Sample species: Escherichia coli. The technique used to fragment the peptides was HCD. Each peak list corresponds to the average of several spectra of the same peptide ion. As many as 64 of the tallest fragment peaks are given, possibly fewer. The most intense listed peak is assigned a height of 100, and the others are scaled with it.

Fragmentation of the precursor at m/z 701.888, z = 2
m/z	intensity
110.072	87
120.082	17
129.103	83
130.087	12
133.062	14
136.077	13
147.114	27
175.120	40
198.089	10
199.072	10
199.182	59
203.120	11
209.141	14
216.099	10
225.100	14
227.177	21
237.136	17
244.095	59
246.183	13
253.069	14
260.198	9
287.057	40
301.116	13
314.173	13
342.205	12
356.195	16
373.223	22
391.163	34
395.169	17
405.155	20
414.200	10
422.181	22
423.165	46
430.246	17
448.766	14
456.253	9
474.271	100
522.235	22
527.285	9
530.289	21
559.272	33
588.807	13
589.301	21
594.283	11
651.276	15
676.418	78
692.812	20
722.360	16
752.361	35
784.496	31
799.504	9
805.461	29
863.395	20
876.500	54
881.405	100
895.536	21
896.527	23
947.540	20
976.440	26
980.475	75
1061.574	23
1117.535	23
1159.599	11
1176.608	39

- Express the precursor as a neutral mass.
  It is 1401.761 Da, since (m/z − 1.00728) × 2 gives that value.

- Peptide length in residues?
  It contains 12 residues.

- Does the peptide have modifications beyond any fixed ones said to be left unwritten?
  No modifications to list.

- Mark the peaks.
  147.114 (y1 +K) | 260.198 (y2 +I) | 676.418 (y5 +PYR) | 805.461 (y6 +E) | 876.500 (y7 +A) | 947.540 (y8 +A) | 474.271 (y8 2+) | 1061.574 (y9 +N) | 1176.608 (y10 +D) | 588.807 (y10 2+) | 227.177 (b2 +LL) | 342.205 (b3 +D) | 456.253 (b4 +N) | 527.285 (b5 +A) | 129.103 (y1-H2O) | 130.087 (y1-NH3) | 199.182 (a2) | 301.116 (int DNA) | 414.200 (int LDNA) | 136.077 (Y immonium)

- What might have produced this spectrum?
  LLDNAAEPYRIK - 0.99